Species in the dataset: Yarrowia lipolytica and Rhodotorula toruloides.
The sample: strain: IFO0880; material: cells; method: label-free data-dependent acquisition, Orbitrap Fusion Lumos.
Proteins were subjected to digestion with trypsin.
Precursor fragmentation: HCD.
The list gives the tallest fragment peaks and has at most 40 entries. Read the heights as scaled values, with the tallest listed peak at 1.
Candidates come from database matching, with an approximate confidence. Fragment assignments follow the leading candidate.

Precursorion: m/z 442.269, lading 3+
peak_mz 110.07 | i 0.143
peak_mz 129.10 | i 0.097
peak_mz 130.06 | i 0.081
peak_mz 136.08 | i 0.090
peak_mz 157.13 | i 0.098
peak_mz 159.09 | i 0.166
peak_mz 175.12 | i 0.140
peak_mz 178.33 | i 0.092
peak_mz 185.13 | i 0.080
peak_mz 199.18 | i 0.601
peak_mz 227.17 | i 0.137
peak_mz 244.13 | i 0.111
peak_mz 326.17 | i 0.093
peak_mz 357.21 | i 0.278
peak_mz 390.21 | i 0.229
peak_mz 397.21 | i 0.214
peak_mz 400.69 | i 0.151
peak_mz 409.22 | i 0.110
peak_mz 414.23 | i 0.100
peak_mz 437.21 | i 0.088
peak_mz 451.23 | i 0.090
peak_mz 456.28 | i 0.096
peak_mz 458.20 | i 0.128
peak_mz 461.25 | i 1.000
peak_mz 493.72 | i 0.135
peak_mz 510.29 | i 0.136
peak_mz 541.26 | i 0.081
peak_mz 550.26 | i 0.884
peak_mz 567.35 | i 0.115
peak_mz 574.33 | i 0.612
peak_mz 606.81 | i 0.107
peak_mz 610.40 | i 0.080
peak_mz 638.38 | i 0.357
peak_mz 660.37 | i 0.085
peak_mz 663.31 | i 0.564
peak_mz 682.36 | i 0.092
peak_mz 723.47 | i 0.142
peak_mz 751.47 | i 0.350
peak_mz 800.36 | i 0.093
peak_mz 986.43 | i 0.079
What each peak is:
175.12: y1 +R
390.21: y3 +QS
461.25: y4 +A
574.33: y5 +I
567.35: b5
638.38: b6 +A
751.47: b7 +L
723.47: a7
326.17: internal-PLD
397.21: internal-PLDA
510.29: internal-PLDAL
Rank 1: KIPLDALIAQSR
Conf.: 0.99
Modifications: none
Molecular formula: C59H105N17O17
Matched intensity: 41%
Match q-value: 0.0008